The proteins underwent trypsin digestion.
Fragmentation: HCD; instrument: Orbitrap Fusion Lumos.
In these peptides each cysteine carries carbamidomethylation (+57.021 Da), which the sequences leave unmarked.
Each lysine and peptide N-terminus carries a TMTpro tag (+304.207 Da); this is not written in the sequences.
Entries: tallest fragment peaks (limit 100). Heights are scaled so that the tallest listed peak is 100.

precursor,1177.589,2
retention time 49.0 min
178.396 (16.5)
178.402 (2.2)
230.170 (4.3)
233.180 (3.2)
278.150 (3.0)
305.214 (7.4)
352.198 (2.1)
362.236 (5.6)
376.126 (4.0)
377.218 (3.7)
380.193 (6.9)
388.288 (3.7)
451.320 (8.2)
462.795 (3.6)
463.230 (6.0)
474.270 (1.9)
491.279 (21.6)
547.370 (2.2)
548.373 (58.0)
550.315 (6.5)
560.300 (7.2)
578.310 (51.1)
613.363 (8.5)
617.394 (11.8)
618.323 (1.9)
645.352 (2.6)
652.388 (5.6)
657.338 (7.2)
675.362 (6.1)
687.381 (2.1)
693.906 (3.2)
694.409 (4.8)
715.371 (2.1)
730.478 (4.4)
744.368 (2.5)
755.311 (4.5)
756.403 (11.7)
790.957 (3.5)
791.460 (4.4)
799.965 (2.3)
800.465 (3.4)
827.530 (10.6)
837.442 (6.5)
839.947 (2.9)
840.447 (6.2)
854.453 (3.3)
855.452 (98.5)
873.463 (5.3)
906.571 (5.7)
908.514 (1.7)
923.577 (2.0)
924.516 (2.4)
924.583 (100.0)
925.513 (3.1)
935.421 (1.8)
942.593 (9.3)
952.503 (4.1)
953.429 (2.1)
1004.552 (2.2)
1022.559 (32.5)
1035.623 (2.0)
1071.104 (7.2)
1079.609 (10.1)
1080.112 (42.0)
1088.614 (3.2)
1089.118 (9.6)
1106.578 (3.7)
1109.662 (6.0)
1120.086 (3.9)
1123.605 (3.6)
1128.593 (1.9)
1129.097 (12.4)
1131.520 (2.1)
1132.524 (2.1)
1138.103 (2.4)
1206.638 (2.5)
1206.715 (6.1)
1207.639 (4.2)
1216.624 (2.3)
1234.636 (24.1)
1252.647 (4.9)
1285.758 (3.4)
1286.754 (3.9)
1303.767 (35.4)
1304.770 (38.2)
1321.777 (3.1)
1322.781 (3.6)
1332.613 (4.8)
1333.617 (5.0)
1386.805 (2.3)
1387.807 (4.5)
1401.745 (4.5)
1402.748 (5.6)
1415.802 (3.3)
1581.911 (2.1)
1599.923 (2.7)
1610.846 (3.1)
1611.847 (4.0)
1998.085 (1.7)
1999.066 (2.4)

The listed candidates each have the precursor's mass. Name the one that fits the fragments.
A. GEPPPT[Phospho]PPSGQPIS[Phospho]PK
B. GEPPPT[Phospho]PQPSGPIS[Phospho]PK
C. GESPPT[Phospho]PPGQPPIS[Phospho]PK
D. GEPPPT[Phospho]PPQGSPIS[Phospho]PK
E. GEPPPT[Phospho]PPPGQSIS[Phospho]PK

The answer is C, GESPPT[Phospho]PPGQPPIS[Phospho]PK.

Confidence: confident, 99%
Peak labels: y1 at 451.320; y2 at 548.373; y3 at 715.371; y5 at 925.513; y6 at 1022.559; y8 at 1207.639; y10 at 1401.745; b1 at 362.236; b2 at 491.279; b3 at 578.310; b4 at 675.362; b6 at 953.429; b10 at 1332.613; y3-H3PO4 at 617.394; y4-H3PO4 at 730.478; y5-H3PO4 at 827.530; y6-H3PO4 at 924.583; y6-H2O at 1004.552; y8-H3PO4 at 1109.662; y9-H3PO4 at 1206.715; y10-H3PO4 at 1303.767; y10-H3PO4++ at 652.388; y13-H3PO4++ at 839.947; b3-H2O at 560.300; b6-H3PO4 at 855.452; b6-H2O at 935.421; b7-H3PO4 at 952.503; b9-H3PO4 at 1106.578; b10-H3PO4 at 1234.636; a3 at 550.315; prec-H3PO4++ at 1128.593; int. PPT[Phospho] at 376.126; int. PPGQ at 380.193; tag ion at 305.214; y10-H3PO4 M+1 at 1304.770; b10 M+1 at 1333.617; y10 M+1 at 1402.748